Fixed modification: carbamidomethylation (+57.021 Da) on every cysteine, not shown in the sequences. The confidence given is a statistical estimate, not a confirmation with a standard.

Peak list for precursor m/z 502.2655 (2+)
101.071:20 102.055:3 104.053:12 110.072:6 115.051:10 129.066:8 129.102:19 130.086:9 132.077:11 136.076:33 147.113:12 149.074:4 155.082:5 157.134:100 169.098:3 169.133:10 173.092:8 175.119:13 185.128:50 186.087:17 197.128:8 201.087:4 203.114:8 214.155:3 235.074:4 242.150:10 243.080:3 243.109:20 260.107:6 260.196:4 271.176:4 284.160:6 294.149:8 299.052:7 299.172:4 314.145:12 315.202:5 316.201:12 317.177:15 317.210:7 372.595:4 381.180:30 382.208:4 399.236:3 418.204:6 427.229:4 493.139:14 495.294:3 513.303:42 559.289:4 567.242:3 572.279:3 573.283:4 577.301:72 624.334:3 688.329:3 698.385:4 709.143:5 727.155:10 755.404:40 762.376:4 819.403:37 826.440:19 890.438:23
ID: LAGGQPVSM(+15.99)K
Certainty: 99%
Lower-ranked matches: none in contention
Molecular formula: C42H74N12O14S
Bonds covered: 8 of 9
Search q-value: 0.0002
Measured neutral mass: 1002.516 Da
Peptide ends: one end was not made by the enzyme
Residues the ladder does not order: P6-V7
Ions assigned:
mz,ion
147.11,y1
294.15,y2
381.18,y3
577.30,y5
762.38,y7
819.40,y8
890.44,y9
185.13,b2
242.15,b3
299.17,b4
427.23,b5
129.10,y1-H2O
130.09,y1-NH3
513.30,y5-CH4SO
559.29,y5-H2O
688.33,y6-NH3
698.39,y7-CH4SO
755.40,y8-CH4SO
826.44,y9-CH4SO
157.13,a2
214.16,a3
271.18,a4
399.24,a5
115.05,int(GG)
129.07,int(AG)
169.13,int(PV-CO)
186.09,int(GQ)
197.13,int(PV)
235.07,int(SM(+15.99))
243.11,int(GGQ)
284.16,int(PVS)
314.15,int(AGGQ)
382.21,int(GQPV)
101.07,Imm-Q
104.05,Imm-M

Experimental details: Protease: trypsin. MS instrument: Q Exactive HF | fragmentation: HCD.